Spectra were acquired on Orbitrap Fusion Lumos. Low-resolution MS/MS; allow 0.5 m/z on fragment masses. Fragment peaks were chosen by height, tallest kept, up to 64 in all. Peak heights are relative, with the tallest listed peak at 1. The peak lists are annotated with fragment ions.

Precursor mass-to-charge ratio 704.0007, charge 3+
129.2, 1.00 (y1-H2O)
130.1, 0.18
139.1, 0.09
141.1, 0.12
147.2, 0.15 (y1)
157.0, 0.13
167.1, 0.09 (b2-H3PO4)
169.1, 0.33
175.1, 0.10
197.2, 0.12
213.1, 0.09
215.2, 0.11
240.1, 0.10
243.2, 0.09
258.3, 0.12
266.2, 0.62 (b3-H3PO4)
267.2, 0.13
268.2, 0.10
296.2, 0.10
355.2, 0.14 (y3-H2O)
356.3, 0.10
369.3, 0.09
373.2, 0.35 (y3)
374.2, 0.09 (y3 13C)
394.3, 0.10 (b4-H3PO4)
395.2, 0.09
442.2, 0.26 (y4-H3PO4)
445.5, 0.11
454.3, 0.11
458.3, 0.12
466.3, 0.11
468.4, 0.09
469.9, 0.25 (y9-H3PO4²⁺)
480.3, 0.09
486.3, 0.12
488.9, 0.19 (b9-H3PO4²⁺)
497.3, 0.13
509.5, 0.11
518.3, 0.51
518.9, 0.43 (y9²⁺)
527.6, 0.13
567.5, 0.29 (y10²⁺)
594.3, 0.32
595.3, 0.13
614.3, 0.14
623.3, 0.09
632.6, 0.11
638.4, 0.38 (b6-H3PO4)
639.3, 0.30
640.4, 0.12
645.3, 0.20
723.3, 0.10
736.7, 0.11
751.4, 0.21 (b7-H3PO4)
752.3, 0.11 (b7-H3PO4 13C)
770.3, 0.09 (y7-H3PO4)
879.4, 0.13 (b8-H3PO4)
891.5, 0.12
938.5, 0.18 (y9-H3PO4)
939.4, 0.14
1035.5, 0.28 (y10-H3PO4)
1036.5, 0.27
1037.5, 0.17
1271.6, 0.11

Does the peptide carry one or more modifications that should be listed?
Yes. Modification list: phosphorylation on S1 and phosphorylation on S15.

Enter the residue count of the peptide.
Residue count: 18.

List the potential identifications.
#1 S[Phospho]PVKEDIKPPAEAKS[Phospho]PEK 99%

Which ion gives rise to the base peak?
m/z 129.2 is labelled y1-H2O, which refers to the last residue (K), charge 1+ after loss of water.

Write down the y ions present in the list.
y1, y3, y9 and y10.